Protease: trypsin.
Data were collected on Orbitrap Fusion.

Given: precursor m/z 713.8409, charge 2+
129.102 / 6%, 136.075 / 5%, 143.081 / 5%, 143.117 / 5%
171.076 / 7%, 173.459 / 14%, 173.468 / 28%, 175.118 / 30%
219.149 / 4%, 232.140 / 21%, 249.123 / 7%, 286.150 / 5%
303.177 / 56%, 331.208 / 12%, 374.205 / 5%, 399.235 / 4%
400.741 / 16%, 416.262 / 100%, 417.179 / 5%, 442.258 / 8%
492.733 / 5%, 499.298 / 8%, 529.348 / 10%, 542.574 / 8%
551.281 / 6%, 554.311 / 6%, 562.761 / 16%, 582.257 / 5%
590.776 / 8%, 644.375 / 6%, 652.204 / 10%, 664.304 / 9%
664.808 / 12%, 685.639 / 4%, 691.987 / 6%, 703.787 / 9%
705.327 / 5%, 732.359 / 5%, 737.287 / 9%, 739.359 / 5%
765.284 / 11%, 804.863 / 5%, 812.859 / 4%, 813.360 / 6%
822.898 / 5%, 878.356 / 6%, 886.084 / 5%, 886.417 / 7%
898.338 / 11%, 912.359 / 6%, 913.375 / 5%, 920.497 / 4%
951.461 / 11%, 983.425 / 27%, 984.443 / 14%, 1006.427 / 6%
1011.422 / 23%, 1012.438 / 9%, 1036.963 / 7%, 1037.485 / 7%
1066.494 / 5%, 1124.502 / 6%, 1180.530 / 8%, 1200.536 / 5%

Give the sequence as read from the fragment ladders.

Converting the precursor at m/z 713.8409 (2+) to neutral mass gives 1425.667 Da.

Here is the y series, read from the C-terminus and starting from water plus a proton (19.018):
y1 175.118: +156.100 = R
y2 303.177: +128.059 = Q
y3 416.262: +113.085 = L/I
y4 529.348: +113.086 = L/I
y5 644.375: +115.027 = D
y 951.461: +307.086 = a gap, left open
y 1066.494: +115.033 = D
y 1180.530: +114.036 = N
Last y ion to MH+: 246.14 = a gap (could be F + V, in either order)

The b-ion series, read from the N-terminus, with a start of 1.007 (one proton):
b 898.338: +897.331 = a gap, left open
b 1011.422: +113.084 = L/I
b 1124.502: +113.080 = L/I
From the last b ion up to MH+ less water: 284.16 = a gap (could be Q + R, in either order)

These steps get as far as <246.14>ND<307.086>DLLQR, leaving the gaps open. Leu and Ile weigh the same, so both are written L.

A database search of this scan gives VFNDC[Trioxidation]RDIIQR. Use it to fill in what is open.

- VF: calculated 246.137, observed 246.14
- C[Trioxidation]R: calculated 307.095, observed 307.086
Its calculated mass is 1425.667 Da, and the precursor gives 1425.667.

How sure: probable
Interpreted peaks: y1 at 175.118, a2 at 219.149, y2-NH3 at 286.150, y2 at 303.177, y3-NH3 at 399.235, y6²⁺ at 400.741, y3 at 416.262, y4 at 529.348, b9²⁺ at 562.761, y9-NH3²⁺ at 582.257, y9²⁺ at 590.776, y5 at 644.375, y10²⁺ at 664.304, y10²⁺+i at 664.808, parent-NH3²⁺ at 705.327, b6-H2O at 765.284, b7 at 898.338, y7 at 951.461, a8 at 983.425, b8 at 1011.422, y8 at 1066.494, b9 at 1124.502, y9 at 1180.530